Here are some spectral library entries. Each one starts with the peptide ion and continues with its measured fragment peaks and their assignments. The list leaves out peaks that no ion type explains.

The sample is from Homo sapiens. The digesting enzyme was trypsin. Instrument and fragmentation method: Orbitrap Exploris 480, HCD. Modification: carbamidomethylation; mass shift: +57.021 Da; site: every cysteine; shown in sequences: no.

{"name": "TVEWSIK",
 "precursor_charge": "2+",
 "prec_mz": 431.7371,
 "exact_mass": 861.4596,
 "mz": [129.1022,130.0859,147.1129,159.0925,173.1285,183.1128,201.1234,229.1182,242.1865,260.1971,274.1182,288.1342,298.1188,316.1286,347.2292,385.1512,403.1599,498.2347,533.3080,644.3398,662.3513,761.4196],
 "intensity": [10,4,12,2,100,2,15,2,1,7,1,2,4,3,13,11,6,1,12,9,38,6],
 "assignment": ["y1-H2O","y1-NH3","y1","immonium W","a2","b2-H2O","b2","int VE","y2-H2O","y2","int WS","int EW-CO","int EW-H2O","int EW","y3","int EWS-H2O","int EWS","b4-H2O","y4","y5-H2O","y5","y6"]}
Probability: 99%

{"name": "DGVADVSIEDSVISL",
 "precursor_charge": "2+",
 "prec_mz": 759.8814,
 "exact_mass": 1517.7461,
 "mz": [132.1019,201.1231,219.1338,272.1244,332.2156,458.1880,557.2578,626.2786,644.2878,739.3675,1070.4562],
 "intensity": [35,22,100,23,7,8,19,9,11,11,17],
 "assignment": ["y1","y2-H2O","y2","b3","y3","b5","b6","b7-H2O","b7","b8-H2O","b11-H2O"]}
Probability: 99%

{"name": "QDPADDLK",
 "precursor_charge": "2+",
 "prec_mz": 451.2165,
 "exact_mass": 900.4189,
 "mz": [129.1023,130.0864,147.1129,216.0978,226.0827,227.0670,244.0933,260.1968,284.1242,324.1200,329.6746,341.1473,375.2224,399.1510,442.2094,490.2522,509.1956,561.2816,624.2304,658.3433],
 "intensity": [86,35,94,21,35,25,27,100,16,22,76,27,20,78,27,32,17,52,34,100],
 "assignment": ["y1-H2O","y1-NH3","y1","a2","b2-H2O","b2-NH3","b2","y2","int DPA","b3-NH3","y6^2","b3","y3","int DPAD","precursor-H2O^2","y4","b5-H2O","y5","b6-H2O","y6"]}
Probability: 99%

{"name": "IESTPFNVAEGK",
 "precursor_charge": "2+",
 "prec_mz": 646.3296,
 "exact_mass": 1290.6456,
 "mz": [204.1348,215.1385,243.1339,312.1564,359.1700,404.2148,431.2290,617.3287,861.4471,962.4969],
 "intensity": [23,77,83,15,14,19,22,16,100,14],
 "assignment": ["y2","a2","b2","b3-H2O","int PFN","y4","y8^2","y6","y8","y9"]}
Probability: 99%

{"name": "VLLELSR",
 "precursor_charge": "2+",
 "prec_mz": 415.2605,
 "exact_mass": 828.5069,
 "mz": [158.0913,173.1287,175.1192,183.1141,185.1648,199.1812,201.1237,213.1600,215.1398,227.1777,243.1365,245.1231,262.1525,375.2344,486.2682,504.2795,617.3622,730.4513],
 "intensity": [5,9,6,4,63,10,9,31,10,7,10,6,6,22,5,32,100,29],
 "assignment": ["y1-NH3","int LS-CO","y1","int LS-H2O","a2","int LL-CO","int LS","b2","int LE-CO","int LL","int LE","y2-NH3","y2","y3","y4-H2O","y4","y5","y6"]}
Probability: 99%